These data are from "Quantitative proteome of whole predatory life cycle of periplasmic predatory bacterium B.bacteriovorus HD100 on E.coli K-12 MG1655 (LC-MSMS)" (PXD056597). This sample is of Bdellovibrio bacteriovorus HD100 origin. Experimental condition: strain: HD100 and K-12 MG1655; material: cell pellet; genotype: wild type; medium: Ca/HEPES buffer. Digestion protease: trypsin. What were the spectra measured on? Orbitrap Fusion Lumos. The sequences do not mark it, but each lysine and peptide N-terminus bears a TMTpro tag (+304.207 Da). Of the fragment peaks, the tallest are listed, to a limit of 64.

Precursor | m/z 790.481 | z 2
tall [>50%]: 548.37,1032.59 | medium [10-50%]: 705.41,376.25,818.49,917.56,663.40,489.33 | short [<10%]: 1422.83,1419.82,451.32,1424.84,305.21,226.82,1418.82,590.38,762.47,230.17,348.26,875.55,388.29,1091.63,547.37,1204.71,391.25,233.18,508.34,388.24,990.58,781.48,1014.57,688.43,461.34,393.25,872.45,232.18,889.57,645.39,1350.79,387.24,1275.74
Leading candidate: ALTDIVDPK, high, 99%
PTMs: only the fixed ones
Molecular formula: C59[13C]14H124N12[15N]4O21
Monoisotopic mass: 1578.9478 Da
Bonds covered: 8 of 8
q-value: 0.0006
Protein's organism: Bdellovibrio bacteriovorus
Neutral mass: 1578.947 Da
Fragment matches:
  451.32 y1
  548.37 y2
  663.40 y3
  762.47 y4
  875.55 y5
  990.58 y6
  1091.63 y7
  1204.71 y8
  376.25 b1
  489.33 b2
  590.38 b3
  705.41 b4
  818.49 b5
  917.56 b6
  1032.59 b7
  645.39 y3-H2O
  1014.57 b7-H2O
  348.26 a1
  461.34 a2
  889.57 a6
  781.48 prec-H2O 2+
  305.21 cleaved tag